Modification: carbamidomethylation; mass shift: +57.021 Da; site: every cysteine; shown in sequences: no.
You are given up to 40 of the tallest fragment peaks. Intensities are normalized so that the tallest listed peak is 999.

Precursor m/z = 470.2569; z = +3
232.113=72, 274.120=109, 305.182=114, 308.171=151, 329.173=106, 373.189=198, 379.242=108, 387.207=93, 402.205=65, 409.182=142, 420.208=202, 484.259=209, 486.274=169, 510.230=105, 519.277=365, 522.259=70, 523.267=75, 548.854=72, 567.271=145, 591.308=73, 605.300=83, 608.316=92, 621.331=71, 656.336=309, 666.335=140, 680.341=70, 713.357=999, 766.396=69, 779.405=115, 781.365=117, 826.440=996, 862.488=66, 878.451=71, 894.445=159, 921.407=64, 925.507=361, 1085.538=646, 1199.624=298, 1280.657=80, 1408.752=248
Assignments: 305.18 (y3), 420.21 (y4), 519.28 (y5), 656.34 (y6), 713.36 (y7), 826.44 (y8), 925.51 (y9), 1085.54 (y10), 484.26 (b4), 591.31 (y11-NH3²⁺), 486.27 (b9-H2O²⁺), 1408.75 (prec), 274.12 (int IC), 308.17 (int LGH), 373.19 (int ICV), 387.21 (int IIC), 409.18 (int GHVD)
Putative peptide: PIICVLGHVDTGK (99%)
Modified residues: only the fixed ones; Elemental formula: C62H105N17O18S; Theoretical neutral mass: 1407.7544 Da; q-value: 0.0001; From protein: Eukaryotic translation initiation factor 5B (Eif5b, Q05D44); Residues: 628-640; Protein's organism: Mus musculus; Termini: one end was not made by the enzyme; Order not fixed by the main ion series: P1-I3, T11-K13

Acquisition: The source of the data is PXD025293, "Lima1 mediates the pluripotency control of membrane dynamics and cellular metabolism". Organism of origin: Mus musculus. Conditions of this sample: treatment: proximity-dependent biotinylation of Lima1 interactors; extract: anti-biotin antibody enrichment of biotinylated peptides. Digestion protease: trypsin. These spectra were measured on timsTOF Pro. The peak lists were processed by MaxQuant, which moves fragments of known charge to their 1+ m/z.